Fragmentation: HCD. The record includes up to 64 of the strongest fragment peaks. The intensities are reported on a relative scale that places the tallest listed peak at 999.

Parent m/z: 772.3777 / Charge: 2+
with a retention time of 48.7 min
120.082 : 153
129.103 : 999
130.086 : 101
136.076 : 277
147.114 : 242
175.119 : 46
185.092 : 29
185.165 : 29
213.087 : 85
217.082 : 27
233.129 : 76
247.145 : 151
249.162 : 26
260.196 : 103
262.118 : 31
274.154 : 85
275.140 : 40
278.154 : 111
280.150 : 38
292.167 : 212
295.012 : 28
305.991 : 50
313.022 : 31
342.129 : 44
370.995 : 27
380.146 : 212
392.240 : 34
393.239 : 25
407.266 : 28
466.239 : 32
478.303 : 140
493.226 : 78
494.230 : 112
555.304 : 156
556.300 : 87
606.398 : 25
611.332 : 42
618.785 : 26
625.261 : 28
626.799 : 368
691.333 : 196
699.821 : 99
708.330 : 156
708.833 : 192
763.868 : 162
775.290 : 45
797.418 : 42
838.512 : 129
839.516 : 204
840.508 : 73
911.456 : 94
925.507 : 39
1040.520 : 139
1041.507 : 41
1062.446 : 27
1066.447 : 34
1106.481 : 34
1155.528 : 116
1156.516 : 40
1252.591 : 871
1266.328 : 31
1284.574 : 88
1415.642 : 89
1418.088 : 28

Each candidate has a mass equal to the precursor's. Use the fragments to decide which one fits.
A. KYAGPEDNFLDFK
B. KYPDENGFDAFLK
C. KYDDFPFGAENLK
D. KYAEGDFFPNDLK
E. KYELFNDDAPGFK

B.

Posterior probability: 99%
Annotation:
147.114  y1
260.196  y2
407.266  y3
478.303  y4
797.418  y7
911.456  y8
1040.520  y9
1155.528  y10
1252.591  y11
626.799  y11²⁺
1415.642  y12
708.330  y12²⁺
292.167  b2
1066.447  b9
1284.574  b11
129.103  y1-H2O
130.086  y1-NH3
699.821  y12-NH3²⁺
274.154  b2-H2O
275.140  b2-NH3
763.868  p-NH3²⁺
185.092  int PD-CO
213.087  int PD
342.129  int PDE
120.082  F immonium
136.076  Y immonium
708.833  y12²⁺ isotope